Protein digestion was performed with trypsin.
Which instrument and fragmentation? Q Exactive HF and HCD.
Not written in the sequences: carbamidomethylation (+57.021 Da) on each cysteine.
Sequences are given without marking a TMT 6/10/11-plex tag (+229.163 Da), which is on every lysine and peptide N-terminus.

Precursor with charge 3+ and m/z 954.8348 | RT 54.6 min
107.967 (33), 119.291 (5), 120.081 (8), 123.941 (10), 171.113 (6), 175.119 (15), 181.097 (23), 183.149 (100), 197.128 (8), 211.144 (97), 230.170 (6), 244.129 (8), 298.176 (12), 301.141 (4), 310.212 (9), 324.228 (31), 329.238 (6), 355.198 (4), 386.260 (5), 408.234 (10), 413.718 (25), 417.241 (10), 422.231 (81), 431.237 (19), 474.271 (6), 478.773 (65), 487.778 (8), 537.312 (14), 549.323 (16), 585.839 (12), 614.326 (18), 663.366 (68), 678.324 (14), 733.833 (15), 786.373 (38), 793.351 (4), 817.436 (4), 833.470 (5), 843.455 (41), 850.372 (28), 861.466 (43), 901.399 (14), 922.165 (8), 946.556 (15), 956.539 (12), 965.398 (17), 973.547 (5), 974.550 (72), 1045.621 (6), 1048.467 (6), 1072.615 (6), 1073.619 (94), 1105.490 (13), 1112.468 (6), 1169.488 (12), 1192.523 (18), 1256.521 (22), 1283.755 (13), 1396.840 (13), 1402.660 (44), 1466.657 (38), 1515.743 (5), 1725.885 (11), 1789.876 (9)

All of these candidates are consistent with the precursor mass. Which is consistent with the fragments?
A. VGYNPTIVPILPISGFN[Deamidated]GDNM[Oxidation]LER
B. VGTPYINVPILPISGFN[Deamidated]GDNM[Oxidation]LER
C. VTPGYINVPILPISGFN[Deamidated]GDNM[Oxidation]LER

Candidate A. Matched b and y ion counts: 21 for A, 18 for B and 17 for C.

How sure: 0.99
Assigned peaks:
immonium F 120.081
y1 175.119
PI-CO internal 183.149
VP internal 197.128
PI internal 211.144
intact tag 230.170
PIS internal 298.176
IVP internal 310.212
PIL internal 324.228
b1 329.238
PISG internal 355.198
b2 386.260
y3 417.241
b3 549.323
y5-CH4SO 614.326
b4 663.366
y5 678.324
y13++ 733.833
y7-CH4SO 786.373
y6 793.351
a6 833.470
b6-H2O 843.455
y7 850.372
b6 861.466
y8-CH4SO 901.399
a7 946.556
b7-H2O 956.539
y8 965.398
b7 974.550
a8 1045.621
y9-CH4SO 1048.467
b8 1073.619
y10-CH4SO 1105.490
y9 1112.468
y10 1169.488
y11-CH4SO 1192.523
y11 1256.521
b10 1283.755
b11 1396.840
y13-CH4SO 1402.660
y13 1466.657
y14-CH4SO 1515.743
y16-CH4SO 1725.885
y16 1789.876